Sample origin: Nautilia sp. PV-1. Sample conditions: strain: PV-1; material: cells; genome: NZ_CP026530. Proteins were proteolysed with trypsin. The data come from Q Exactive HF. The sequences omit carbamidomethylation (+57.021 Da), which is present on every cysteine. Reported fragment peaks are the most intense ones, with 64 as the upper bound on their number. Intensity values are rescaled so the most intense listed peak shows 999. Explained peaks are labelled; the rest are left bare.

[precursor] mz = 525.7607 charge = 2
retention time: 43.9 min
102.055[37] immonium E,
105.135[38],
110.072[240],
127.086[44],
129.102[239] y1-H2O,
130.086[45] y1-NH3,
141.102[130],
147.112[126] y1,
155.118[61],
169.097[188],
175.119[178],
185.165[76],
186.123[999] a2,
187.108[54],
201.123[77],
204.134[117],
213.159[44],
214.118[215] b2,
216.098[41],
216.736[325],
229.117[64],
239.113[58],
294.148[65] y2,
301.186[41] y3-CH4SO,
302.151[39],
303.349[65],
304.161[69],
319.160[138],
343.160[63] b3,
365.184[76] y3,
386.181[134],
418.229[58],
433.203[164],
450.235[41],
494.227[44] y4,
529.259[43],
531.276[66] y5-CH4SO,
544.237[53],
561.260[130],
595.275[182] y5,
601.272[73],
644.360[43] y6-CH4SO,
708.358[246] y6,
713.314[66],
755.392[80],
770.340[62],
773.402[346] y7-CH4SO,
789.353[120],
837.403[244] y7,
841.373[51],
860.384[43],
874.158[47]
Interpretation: NVELTEAM[Oxidation]K (99%)
Modified residues: oxidation on M8 | Monoisotopic mass: 1049.5063 Da | Error: +0.5 ppm | Intensity explained: 49% | Bonds covered: 7 of 8 | Source protein: Ribosome hibernation promoting factor (NAMH_0838, B9L9D3) | Residues: 9-17 | Neutral mass: 1049.507 Da | Order not fixed by the main ion series: N1-V2